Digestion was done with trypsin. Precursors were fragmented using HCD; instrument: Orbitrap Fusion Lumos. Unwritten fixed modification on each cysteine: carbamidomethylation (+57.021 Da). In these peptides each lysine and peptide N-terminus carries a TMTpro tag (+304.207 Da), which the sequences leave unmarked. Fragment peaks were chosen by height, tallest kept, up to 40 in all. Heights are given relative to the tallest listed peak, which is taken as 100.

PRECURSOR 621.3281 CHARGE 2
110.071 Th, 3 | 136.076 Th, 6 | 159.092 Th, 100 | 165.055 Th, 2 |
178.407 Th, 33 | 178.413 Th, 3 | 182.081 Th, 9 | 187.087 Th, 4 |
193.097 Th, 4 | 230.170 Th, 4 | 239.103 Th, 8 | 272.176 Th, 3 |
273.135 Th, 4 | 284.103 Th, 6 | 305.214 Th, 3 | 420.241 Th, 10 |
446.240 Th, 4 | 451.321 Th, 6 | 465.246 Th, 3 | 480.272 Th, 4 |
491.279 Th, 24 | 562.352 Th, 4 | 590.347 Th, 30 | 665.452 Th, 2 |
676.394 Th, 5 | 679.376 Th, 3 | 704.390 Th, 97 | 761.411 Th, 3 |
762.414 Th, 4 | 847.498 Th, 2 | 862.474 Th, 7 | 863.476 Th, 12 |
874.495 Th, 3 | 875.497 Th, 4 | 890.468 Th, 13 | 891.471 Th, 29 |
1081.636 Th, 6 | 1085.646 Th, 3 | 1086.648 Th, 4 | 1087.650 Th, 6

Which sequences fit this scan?
DAVNWLGY (firm)

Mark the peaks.
136.076 is imm. Y, 159.092 is imm. W, 182.081 is y1+, 239.103 is y2+, 305.214 is cleaved tag, 420.241 is b1+, 491.279 is b2+, 562.352 is a3+, 590.347 is b3+, 676.394 is a4+, 704.390 is b4+, 862.474 is a5+, 890.468 is b5+